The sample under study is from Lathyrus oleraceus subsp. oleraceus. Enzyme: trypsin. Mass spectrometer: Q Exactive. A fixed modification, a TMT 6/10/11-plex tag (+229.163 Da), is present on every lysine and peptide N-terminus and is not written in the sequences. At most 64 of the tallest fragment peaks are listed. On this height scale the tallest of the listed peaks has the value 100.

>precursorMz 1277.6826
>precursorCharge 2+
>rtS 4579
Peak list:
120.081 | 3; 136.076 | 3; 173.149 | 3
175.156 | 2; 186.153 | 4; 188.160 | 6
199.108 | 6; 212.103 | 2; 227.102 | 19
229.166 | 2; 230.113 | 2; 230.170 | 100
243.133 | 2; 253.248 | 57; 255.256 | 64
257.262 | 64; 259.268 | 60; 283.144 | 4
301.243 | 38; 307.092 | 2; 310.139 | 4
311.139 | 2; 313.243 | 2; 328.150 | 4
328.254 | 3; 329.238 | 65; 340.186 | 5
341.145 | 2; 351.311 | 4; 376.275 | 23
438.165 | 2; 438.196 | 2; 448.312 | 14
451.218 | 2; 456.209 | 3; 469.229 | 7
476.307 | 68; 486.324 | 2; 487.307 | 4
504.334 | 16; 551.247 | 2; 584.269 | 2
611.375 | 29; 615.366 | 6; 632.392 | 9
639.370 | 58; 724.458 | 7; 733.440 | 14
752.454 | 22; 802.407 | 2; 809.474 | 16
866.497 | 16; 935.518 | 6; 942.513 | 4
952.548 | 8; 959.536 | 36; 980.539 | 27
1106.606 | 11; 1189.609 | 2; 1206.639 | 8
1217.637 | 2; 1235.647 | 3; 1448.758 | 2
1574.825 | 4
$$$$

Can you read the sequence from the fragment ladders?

Precursor m/z 1277.6826, charge 2+, neutral mass 2553.351 Da.

y ions: C-terminus first, starting mass water plus a proton (19.018):
y1 376.275: +357.257 = K(+229.16)
y2 504.334: +128.059 = Q
y3 632.392: +128.058 = Q
y4 733.440: +101.048 = T
y6 959.536: +226.096 = a gap (could be E + P, in either order)
y7 1106.606: +147.070 = F
y8 1235.647: +129.041 = E
y(n) 1574.825: +339.178 = an unresolved gap
MH+ exceeds the last y ion by 979.53, corresponding to an unresolved gap

b-ion series, N-terminus onward, starting at 1.007 (a proton):
b1 329.238: +328.231 = V with the terminal +229.16
b2 476.307: +147.069 = F
b3 639.370: +163.063 = Y
b4 752.454: +113.084 = L/I
b5 809.474: +57.020 = G
b6 866.497: +57.023 = G
b7 980.539: +114.042 = N
b9 1206.639: +226.100 = a gap (could be E + P, in either order)
b11 1448.758: +242.119 = a gap (could be E + L/I, or N + Q, in either order)

Joining the ladders at b 1206.639 and y 1235.647: 113.08 = L/I

Putting the steps together: VFYLGGN<gap 226.100>LEF<gap 226.096>TQQK. This is not a full sequence. Any L could be I.

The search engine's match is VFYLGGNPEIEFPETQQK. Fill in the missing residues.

226.100 Da is PE, whose residues add up to 226.095.
226.096 Da is PE, whose residues add up to 226.095.
Whole peptide: calculated 2553.352 Da, measured 2553.351.

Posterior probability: 99%
Ion assignments:
whole tag 230.170
b2 476.307
b1 329.238
b3 639.370
a1 301.243
y6 959.536
a3 611.375
b7 980.539
y1 376.275
b4 752.454
int(PE) 227.102
y2 504.334
b5 809.474
b6 866.497
a2 448.312
y4 733.440
y7 1106.606
y3 632.392
b9 1206.639
a7 952.548
a4 724.458
int(PEIE) 469.229
y3-NH3 615.366
int(PE-CO) 199.108
int(PEI) 340.186
y11 1574.825
y2-NH3 487.307
int(PET-H2O) 310.139
y6-NH3 942.513
int(PET) 328.150
int(FY-CO) 283.144
imm(F) 120.081
y8 1235.647
int(PETQ) 456.209
imm(Y) 136.076
y2-H2O 486.324
int(FY) 311.139
int(EI) 243.133
int(PETQQ) 584.269
y8-H2O 1217.637
int(NPE) 341.145
int(NP) 212.103
int(TQ) 230.113
b11 1448.758
b9-NH3 1189.609